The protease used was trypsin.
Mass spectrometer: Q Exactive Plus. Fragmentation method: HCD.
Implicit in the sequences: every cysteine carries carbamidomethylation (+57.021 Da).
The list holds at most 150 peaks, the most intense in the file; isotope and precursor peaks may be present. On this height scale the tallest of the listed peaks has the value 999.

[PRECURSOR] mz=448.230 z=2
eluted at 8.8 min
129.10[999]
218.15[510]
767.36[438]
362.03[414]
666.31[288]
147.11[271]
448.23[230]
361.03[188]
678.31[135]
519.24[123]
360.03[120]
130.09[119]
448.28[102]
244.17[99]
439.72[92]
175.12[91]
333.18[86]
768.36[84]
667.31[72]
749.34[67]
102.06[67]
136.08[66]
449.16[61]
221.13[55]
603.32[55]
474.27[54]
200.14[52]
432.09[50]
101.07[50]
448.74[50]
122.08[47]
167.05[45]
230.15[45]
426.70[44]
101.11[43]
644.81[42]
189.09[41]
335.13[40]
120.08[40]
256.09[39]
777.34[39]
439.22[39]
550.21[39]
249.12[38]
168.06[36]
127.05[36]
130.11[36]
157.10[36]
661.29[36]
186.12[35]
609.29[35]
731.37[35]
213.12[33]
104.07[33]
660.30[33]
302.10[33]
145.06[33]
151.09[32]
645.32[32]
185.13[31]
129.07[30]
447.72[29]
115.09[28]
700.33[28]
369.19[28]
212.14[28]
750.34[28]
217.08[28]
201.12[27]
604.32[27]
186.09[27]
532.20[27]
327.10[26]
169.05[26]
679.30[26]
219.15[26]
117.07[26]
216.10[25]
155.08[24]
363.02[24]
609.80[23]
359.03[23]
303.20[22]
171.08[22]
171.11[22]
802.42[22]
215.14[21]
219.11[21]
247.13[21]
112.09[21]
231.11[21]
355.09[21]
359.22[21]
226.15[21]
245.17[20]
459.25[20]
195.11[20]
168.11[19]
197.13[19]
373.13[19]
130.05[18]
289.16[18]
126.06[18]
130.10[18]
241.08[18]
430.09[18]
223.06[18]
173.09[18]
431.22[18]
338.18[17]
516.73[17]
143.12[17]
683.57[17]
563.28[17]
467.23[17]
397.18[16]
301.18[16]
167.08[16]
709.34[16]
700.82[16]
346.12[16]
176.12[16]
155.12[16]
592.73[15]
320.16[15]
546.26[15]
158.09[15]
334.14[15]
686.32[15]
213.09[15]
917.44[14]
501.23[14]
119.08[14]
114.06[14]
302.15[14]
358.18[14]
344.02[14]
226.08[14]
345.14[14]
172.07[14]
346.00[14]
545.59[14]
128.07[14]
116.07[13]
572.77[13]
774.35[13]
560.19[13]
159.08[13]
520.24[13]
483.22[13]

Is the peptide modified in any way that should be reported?
No.

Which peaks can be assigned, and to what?
* 147.11 = y1
* 218.15 = y2
* 333.18 = y3
* 519.24 = y5
* 666.31 = y6
* 767.36 = y7
* 230.15 = b2
* 563.28 = b5
* 678.31 = b6
* 749.34 = b7
* 129.10 = y1-H2O
* 130.09 = y1-NH3
* 200.14 = y2-H2O
* 201.12 = y2-NH3
* 501.23 = y5-H2O
* 212.14 = b2-H2O
* 213.12 = b2-NH3
* 431.22 = b4-NH3
* 660.30 = b6-H2O
* 661.29 = b6-NH3
* 101.11 = a1
* 439.22 = precursor-H2O^2
* 448.23 = precursor^2
* 302.10 = ADD internal
* 334.14 = FAD internal
* 373.13 = ADDA internal
* 120.08 = imm F
* 219.15 = y2 isotope
* 448.74 = precursor^2 isotope
* 520.24 = y5 isotope
* 667.31 = y6 isotope
* 679.30 = b6 isotope
* 750.34 = b7 isotope
* 768.36 = y7 isotope

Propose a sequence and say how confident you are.
1) KTFADDAK (99%)

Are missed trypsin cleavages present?
Yes, 1: after K1.

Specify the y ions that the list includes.
y1, y2, y3, y5, y6 and y7.

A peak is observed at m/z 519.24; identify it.
m/z 519.24 corresponds to y5, i.e. the last 5 residues (ADDAK), charge 1+.